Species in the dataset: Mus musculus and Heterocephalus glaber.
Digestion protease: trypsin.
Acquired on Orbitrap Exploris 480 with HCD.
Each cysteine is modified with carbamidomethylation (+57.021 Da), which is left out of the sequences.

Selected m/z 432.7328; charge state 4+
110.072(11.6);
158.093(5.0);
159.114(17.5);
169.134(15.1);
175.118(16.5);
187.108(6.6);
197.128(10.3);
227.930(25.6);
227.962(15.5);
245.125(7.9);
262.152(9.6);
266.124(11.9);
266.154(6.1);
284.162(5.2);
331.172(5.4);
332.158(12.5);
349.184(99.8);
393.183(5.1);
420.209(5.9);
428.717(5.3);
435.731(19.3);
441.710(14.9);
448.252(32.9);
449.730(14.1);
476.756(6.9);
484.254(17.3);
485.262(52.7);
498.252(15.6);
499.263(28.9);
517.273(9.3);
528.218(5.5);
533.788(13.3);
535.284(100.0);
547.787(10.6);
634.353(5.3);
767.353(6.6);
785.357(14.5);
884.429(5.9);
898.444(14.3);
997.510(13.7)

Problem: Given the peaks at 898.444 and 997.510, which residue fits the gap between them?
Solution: Peak-to-peak difference 99.066; matches valine (V), residue mass 99.068.

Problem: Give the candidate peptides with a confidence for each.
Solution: AGHFDKEIVPVSVSSR [very strong]

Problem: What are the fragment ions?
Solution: 175.118 -> y1 | 262.152 -> y2 | 349.184 -> y3 | 448.252 -> y4 | 535.284 -> y5 | 634.353 -> y6 | 266.124 -> b3 | 528.218 -> b5 | 785.357 -> b7 | 393.183 -> b7(2+) | 898.444 -> b8 | 449.730 -> b8(2+) | 997.510 -> b9 | 499.263 -> b9(2+) | 547.787 -> b10(2+) | 158.093 -> y1-NH3 | 245.125 -> y2-NH3 | 331.172 -> y3-H2O | 332.158 -> y3-NH3 | 517.273 -> y5-H2O | 767.353 -> b7-H2O | 159.114 -> int(VS-CO) | 169.134 -> int(VP-CO) | 187.108 -> int(VS) | 197.128 -> int(VP) | 284.162 -> int(PVS) | 110.072 -> Imm-H

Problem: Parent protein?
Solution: Acetyl-CoA acetyltransferase, cytosolic (ACAT2, A0A0P6K240, Heterocephalus glaber), residues 195 to 210; number of other genes with the same peptide: 1.

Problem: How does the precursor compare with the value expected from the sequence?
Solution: By calculation the m/z is 432.7323, which means an error of +1.1 ppm.

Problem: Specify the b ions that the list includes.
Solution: b3, b5, b7, b8, b9 and b10.

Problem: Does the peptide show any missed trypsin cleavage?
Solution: Yes; the enzyme missed 1, after K6.